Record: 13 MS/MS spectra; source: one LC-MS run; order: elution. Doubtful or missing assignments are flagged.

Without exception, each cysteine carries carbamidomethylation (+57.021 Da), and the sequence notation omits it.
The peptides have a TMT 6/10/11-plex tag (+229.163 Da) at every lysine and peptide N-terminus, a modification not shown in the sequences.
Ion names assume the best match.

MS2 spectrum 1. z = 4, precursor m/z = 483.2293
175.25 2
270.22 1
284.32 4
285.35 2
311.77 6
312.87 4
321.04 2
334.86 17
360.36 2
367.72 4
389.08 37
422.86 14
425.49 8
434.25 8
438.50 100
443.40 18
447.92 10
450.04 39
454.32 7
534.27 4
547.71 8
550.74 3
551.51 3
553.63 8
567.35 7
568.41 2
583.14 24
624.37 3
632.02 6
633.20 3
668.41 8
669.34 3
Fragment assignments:
y11-98^3+ or y10^3+	389.08
y10^2+ or y11-98^2+	583.14
b4^2+	334.86
y12-98^3+	422.86
b6-18^2+	447.92
b4	668.41
y8-98^2+ or y7^2+	425.49
b3	567.35
b4 M+1	669.34
y1	175.25
b3 M+1	568.41
Rank 1: AEHTPM(ox)APGGS(ph)THRR [80%]; else AEHTPM(ox)APGGST(ph)HRR [15%]
Neutral mass: 1928.888 Da

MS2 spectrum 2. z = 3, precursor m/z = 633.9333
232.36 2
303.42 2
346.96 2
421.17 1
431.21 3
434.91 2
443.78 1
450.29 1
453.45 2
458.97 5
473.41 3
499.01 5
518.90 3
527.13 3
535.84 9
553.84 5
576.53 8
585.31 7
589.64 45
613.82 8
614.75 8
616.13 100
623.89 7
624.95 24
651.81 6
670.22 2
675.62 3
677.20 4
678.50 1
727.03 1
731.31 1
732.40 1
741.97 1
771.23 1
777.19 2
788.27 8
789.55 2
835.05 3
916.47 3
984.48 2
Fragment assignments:
y8	788.27
b8^2+	585.31
y9^2+	458.97
y9	916.47
b13^2+	835.05
b2	473.41
y4	431.21
y7	731.31
Rank 1: ENSS(ph)PCQGNGEQAGR [65%]; else ENS(ph)SPCQGNGEQAGR [20%]
Neutral mass: 1898.778 Da

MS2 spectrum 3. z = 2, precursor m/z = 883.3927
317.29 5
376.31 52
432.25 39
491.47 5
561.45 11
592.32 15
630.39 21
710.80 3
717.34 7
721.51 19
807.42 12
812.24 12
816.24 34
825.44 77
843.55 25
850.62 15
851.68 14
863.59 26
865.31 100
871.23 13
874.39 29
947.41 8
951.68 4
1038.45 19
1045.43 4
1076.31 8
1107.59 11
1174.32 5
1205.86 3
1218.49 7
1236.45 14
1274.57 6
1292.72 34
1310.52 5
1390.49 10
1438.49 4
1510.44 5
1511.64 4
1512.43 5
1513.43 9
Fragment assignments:
y1	376.31
b2	432.25
b10-98	1292.72
prec-18^2+	874.39
b4-98	630.39
y4	721.51
y7	1038.45
y3	592.32
y5	850.62
y9-98	1236.45
y8-98	1107.59
b3	561.45
b10	1390.49
b8-98	1076.31
b7-98	947.41
b5-98	717.34
b8	1174.32
y2	491.47
b1	317.29
y6	951.68
b7	1045.43
Rank 1: SDES(ph)STEETDK [90%]; else SDESS(ph)TEETDK [10%]
PTMs: phosphorylation on S4
Neutral mass: 1764.771 Da

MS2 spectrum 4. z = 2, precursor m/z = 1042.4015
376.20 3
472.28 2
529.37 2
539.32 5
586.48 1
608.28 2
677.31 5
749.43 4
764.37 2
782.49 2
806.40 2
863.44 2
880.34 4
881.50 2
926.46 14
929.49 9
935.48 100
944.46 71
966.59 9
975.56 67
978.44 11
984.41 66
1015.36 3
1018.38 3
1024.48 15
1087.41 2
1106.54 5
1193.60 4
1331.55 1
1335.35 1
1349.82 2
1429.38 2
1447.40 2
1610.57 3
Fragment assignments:
b10-98	1106.54
y5	539.32
b5	749.43
b11-98	1193.60
y8	880.34
b14-98	1610.57
y4	376.20
y6-98	608.28
b6	806.40
y8-98	782.49
y8 M+1	881.50
b2	472.28
b7	863.44
b3	529.37
Rank 1: NQGGYGGS(ph)SSSSS(ph)YGSGR [25%]; else NQGGYGGSS(ph)SSSS(ph)YGSGR [20%]; else NQGGYGGSSS(ph)SSS(ph)YGSGR [15%]; else NQGGYGGS(ph)SSSS(ph)SYGSGR [10%]
Neutral mass: 2082.788 Da

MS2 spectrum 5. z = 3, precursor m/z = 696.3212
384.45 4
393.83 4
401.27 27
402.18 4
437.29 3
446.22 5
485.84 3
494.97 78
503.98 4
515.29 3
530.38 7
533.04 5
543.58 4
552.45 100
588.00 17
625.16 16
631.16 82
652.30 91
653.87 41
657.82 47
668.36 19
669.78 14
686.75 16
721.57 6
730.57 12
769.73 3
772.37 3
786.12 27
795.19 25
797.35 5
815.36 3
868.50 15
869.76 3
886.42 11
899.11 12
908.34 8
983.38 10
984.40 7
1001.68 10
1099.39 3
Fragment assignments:
b8^2+	552.45
b10^2+	652.30
b7^2+	494.97
y3	401.27
b13-98^2+	795.19
b9^2+	588.00
b12-98^2+	730.57
y8-98	886.42
b15-98^2+	908.34
y4	530.38
b5^2+	393.83
y3 M+1	402.18
y9	1099.39
y7-98	815.36
b6^2+	437.29
Rank 1: RSLTVSDDAESS(ph)EPER [80%]; else RSLTVSDDAES(ph)SEPER [20%]
Neutral mass: 2085.942 Da

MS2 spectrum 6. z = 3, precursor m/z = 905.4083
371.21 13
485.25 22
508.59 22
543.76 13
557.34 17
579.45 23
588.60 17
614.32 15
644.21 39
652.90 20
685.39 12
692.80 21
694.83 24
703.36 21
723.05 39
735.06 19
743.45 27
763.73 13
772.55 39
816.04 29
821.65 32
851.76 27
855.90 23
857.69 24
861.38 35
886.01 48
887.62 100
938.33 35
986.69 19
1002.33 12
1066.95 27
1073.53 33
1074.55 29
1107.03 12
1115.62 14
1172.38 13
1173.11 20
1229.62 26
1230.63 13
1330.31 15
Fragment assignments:
b10-98^2+	644.21
b12-98^2+	723.05
y9	1073.53
b13^2+	821.65
b14-98^2+	816.04
y6	743.45
y11	1229.62
b11-98^2+	694.83
b9-98^2+	579.45
b14-18^2+	855.90
b7-98^2+	508.59
y4	485.25
b10^2+	692.80
b16^2+	986.69
b7^2+	557.34
y5	614.32
b18^2+	1115.62
b20-98^2+ or b19^2+	1172.38
y11 M+1	1230.63
y3	371.21
b8-98^2+	543.76
b17-98^2+	1002.33
Rank 1: SREQSS(ph)EAAETGVSENEENPVR [35%]; else S(ph)REQSSEAAETGVSENEENPVR [35%]; else SREQS(ph)SEAAETGVSENEENPVR [30%]
Neutral mass: 2713.203 Da

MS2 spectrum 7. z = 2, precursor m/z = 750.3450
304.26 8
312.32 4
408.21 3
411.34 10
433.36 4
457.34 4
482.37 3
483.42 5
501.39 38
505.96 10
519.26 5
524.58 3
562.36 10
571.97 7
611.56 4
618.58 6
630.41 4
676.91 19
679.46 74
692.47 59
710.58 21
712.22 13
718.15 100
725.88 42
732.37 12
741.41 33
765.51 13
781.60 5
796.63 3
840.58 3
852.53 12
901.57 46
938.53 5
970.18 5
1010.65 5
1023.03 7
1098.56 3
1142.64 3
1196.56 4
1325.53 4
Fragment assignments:
y7	901.57
b3-98	501.39
prec-18^2+	741.41
y4	562.36
y2	304.26
b6	938.53
a5	781.60
b9	1325.53
y3	433.36
b8	1196.56
b8-98	1098.56
b6-98	840.58
Rank 1: TTS(ph)PLEEEER [85%]; else T(ph)TSPLEEEER [5%]
PTMs: phosphorylation on S3
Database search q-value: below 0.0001
Neutral mass: 1498.675 Da

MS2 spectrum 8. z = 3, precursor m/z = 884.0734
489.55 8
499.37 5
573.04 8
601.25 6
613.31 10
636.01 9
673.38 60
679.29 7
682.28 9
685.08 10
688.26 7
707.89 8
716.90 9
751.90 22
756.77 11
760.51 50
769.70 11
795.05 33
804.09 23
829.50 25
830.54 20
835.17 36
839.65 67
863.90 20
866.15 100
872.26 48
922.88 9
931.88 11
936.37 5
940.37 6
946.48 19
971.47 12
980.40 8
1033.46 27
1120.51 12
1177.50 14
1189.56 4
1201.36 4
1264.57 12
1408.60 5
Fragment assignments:
y6	673.38
b15-98^2+ or y7	760.51
y10	1033.46
b16-98^2+	804.09
y9	946.48
y12	1177.50
y11	1120.51
y13	1264.57
b14-18^2+	756.77
b3	613.31
b12-18^2+	685.08
b14-98^2+	716.90
b19-18^2+	980.40
b10-98^2+	573.04
b13-98^2+	688.26
b11-98^2+	601.25
b19-98^2+	940.37
b2	499.37
y15	1408.60
b24-98^2+	1189.56
Rank 1: RLNSSSGSGS(ph)GSSGSSVSSPSWAGR [30%]; else RLNSSSGS(ph)GSGSSGSSVSSPSWAGR [20%]; else RLNSS(ph)SGSGSGSSGSSVSSPSWAGR [15%]; else RLNSSS(ph)GSGSGSSGSSVSSPSWAGR [15%]
Neutral mass: 2649.198 Da

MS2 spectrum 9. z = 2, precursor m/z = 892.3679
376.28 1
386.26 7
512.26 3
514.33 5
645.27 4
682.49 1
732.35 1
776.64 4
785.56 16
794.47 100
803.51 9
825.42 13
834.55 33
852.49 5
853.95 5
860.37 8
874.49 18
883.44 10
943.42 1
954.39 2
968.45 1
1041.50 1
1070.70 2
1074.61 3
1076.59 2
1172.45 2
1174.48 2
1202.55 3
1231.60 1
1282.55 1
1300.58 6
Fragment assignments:
prec-18^2+	883.44
y3	386.26
b11-98	1300.58
b3-98	514.33
b4-98	645.27
y5-98	512.26
y11-98	1074.61
b9	1174.48
b9-98	1076.59
b5-98	732.35
b10	1231.60
y7-98	682.49
y10-98	943.42
Rank 1: TNS(ph)MSSSGLGS(ph)PNR [65%]; else T(ph)NSMSSSGLGS(ph)PNR [25%]
Neutral mass: 1782.721 Da

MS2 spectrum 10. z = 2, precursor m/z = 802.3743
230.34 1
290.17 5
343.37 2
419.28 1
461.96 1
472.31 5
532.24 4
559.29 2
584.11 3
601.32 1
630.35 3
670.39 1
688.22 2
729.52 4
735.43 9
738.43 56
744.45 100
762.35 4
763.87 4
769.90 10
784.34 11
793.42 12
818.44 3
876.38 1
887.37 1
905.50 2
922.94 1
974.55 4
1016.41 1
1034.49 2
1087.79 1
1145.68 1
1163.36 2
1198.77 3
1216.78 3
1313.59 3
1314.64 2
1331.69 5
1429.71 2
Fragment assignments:
prec-18^2+	793.42
b2	472.31
y2	290.17
b11-98	1331.69
y4	532.24
b8-98	974.55
b10-98	1216.78
b4	630.35
b6	818.44
y10-98	1034.49
b3	559.29
b11	1429.71
b1	343.37
b10	1314.64
b7	905.50
y8-98	876.38
y3	419.28
y5-98	601.32
Rank 1: LESASTSS(ph)LEDR [95%]
PTMs: phosphorylation on S8
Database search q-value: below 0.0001
Neutral mass: 1602.734 Da

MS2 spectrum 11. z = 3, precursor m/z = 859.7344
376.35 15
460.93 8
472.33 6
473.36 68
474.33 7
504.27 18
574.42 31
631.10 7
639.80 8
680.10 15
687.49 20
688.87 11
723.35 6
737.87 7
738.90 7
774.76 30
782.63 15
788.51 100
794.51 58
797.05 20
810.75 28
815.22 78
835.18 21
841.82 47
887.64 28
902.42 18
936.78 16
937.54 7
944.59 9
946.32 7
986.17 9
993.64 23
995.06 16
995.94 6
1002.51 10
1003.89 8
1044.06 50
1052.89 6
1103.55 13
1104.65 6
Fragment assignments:
b11^2+	788.51
y13-98^2+	815.22
y2	473.36
b16-18^2+	1044.06
y3	574.42
y6	887.64
b15-18^2+	993.64
y4	687.49
b12-98^2+	797.05
b13^2+	902.42
b7-98^2+	504.27
y1	376.35
b9^2+	680.10
y8	1103.55
b10-98^2+	688.87
b15^2+ or y7	1002.51
b16-98^2+	1003.89
b6-98^2+	460.93
b10^2+	737.87
y2 M+1	474.33
b4	723.35
y8 M+1	1104.65
Rank 1: SYSRQS(ph)SS(ph)SDTDLSLTPK [20%]; else SYSRQS(ph)SSS(ph)DTDLSLTPK [20%]; else S(ph)YSRQSSSS(ph)DTDLSLTPK [10%]; else SYSRQSS(ph)SS(ph)DTDLSLTPK [10%]
Neutral mass: 2576.181 Da

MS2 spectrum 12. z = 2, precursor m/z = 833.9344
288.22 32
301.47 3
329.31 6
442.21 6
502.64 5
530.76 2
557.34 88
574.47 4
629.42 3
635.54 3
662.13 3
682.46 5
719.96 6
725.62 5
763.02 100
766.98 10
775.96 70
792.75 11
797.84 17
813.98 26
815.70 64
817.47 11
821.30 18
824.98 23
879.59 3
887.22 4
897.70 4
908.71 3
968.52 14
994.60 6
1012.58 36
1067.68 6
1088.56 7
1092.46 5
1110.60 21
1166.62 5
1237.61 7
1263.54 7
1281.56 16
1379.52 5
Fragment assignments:
b3	557.34
y10-98	1012.58
y2	288.22
prec-18^2+	824.98
y10	1110.60
b11-98	1281.56
b2	442.21
b9-98	1067.68
b1	329.31
b10-98	1166.62
b5	725.62
y10-18	1092.46
b11	1379.52
b7	897.70
b7-18	879.59
Rank 1: VIDPATATS(ph)VDLR [80%]; else VIDPATAT(ph)SVDLR [15%]
Neutral mass: 1665.854 Da

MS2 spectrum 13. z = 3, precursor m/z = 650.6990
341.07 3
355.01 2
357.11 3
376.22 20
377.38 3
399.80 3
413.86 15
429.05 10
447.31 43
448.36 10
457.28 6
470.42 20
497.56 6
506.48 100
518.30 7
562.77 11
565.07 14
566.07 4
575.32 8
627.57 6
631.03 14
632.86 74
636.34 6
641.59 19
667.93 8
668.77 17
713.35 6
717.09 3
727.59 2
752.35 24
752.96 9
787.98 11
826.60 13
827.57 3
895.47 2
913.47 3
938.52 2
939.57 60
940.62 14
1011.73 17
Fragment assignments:
y8^2+	506.48
b7	939.57
y2	447.31
b13^2+	752.35
b7^2+	470.42
y1	376.22
b6^2+	413.86
b7 M+1	940.62
b6	826.60
y9^2+	562.77
b14^2+ or y13-18^2+	787.98
y2 M+1	448.36
b12-98^2+ or y11-17^2+	667.93
y4	575.32
y3	518.30
y8-98^2+	457.28
b5	713.35
y11-98^2+	627.57
y8-98	913.47
b12^2+	717.09
y1 M+1	377.38
b6 M+1	827.57
Rank 1: GALQNIIPAS(ph)TGAAK [80%]; else GALQNIIPAST(ph)GAAK [15%]
Neutral mass: 1949.075 Da

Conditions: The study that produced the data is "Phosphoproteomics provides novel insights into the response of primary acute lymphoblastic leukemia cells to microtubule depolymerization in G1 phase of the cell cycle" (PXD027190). Sample: Homo sapiens. The study asks which protein expression and phosphorylation changes follow microtubule depolymerization by vincristine in G1-phase primary acute lymphoblastic leukemia cells. Elutriated G1 cells were treated with vehicle or vincristine for 12 h, with or without palbociclib pretreatment to block death induction, in biological triplicate and measured by TMT-multiplexed phosphoproteomics and total proteomics. Recorded for this sample: strain: ALL-5 primary acute lymphoblastic leukemia cells; material: cells (G1 phase, elutriated); health: acute lymphoblastic leukemia; medium: Iscove's Modified Dulbecco's Medium with supplements; extract: phosphopeptide enriched (TiO2 and Fe-NTA). Proteins were proteolysed with trypsin. Mass spectrometer: Orbitrap Fusion Lumos. Fragment masses are of low resolution, good to about 0.5 m/z.